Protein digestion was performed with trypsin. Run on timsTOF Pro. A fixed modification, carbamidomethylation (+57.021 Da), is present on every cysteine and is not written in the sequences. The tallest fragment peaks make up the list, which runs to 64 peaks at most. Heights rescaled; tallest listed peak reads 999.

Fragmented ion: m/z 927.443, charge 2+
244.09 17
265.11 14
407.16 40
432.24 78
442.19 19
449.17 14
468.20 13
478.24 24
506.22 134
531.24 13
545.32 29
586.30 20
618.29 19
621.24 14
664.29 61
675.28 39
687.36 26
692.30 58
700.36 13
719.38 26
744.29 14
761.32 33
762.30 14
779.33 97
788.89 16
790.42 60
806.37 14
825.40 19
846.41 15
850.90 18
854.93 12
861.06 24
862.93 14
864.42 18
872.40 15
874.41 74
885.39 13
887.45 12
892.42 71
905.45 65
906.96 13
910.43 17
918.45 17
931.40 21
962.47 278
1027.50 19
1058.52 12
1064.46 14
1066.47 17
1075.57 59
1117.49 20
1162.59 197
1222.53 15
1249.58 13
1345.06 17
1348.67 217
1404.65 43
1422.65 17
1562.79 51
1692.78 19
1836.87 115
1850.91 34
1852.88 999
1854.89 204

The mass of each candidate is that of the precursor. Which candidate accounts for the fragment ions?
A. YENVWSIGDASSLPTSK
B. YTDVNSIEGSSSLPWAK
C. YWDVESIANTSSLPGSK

Choice A, YENVWSIGDASSLPTSK. Matching b and y ions: 17 for A, 2 for B and 0 for C.

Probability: 99%
Assignments: y(4)+ 432.24 | y(5)+ 545.32 | y(7)+ 719.38 | y(8)+ 790.42 | y(9)+ 905.45 | y(10)+ 962.47 | y(11)+ 1075.57 | y(12)+ 1162.59 | y(13)+ 1348.67 | b(3)+ 407.16 | b(4)+ 506.22 | b(5)+ 692.30 | b(6)+ 779.33 | b(7)+ 892.42 | b(9)+ 1064.46 | b(11)+ 1222.53 | b(13)+ 1422.65 | y(9)-H2O+ 887.45 | y(11)-NH3+ 1058.52 | b(5)-NH3+ 675.28 | b(6)-H2O+ 761.32 | b(6)-NH3+ 762.30 | b(7)-H2O+ 874.41 | b(10)-H2O+ 1117.49 | b(13)-H2O+ 1404.65 | a(2)+ 265.11 | a(7)+ 864.42 | p-H2O++ 918.45